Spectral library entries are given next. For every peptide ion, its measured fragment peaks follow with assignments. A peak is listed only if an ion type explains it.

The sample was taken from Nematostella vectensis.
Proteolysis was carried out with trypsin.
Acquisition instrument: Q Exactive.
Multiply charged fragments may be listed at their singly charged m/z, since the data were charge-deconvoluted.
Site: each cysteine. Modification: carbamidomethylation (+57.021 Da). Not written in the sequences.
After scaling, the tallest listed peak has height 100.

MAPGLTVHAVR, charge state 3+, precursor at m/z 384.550
86.0970 18 [immonium L/I]
104.0531 38 [immonium M]
110.0714 18 [immonium H]
127.0866 8 [int PG-CO]
143.1179 8 [int GL-CO]
155.0815 26 [int PG]
171.1127 3 [int GL]
175.0900 48 [a(2)]
175.1191 16 [y(1)]
197.1286 7 [int LT-H2O]
203.0846 15 [b(2)]
215.1391 6 [int LT]
241.6456 12 [y(4) 2+]
268.1650 9 [int PGL]
272.1620 5 [int GLT]
274.1873 5 [y(2)]
291.1785 4 [y(5) 2+]
332.6965 2 [y(6)-H2O 2+]
341.7033 8 [y(6) 2+]
345.2240 21 [y(3)]
369.2139 6 [int PGLT]
417.7491 5 [y(8)-H2O 2+]
466.2762 5 [y(9)-H2O 2+]
482.2824 29 [y(4)]
581.3536 12 [y(5)]
682.3981 25 [y(6)]
795.4822 15 [y(7)]
852.5041 52 [y(8)]
949.5564 100 [y(9)]
Est. probability: 0.99

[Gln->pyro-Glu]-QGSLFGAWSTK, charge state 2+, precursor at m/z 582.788
248.1615 3 [y(2)]
335.1918 10 [y(3)]
341.1819 40 [a(4)]
351.1672 5 [b(4)-H2O]
369.1764 34 [b(4)]
488.2481 11 [a(5)]
516.2460 9 [b(5)]
521.2728 16 [y(4)]
573.2690 11 [b(6)]
573.7881 1 [parent-H2O 2+]
592.3062 8 [y(5)]
644.3023 5 [b(7)]
649.3297 100 [y(6)]
796.3982 51 [y(7)]
Est. probability: 0.99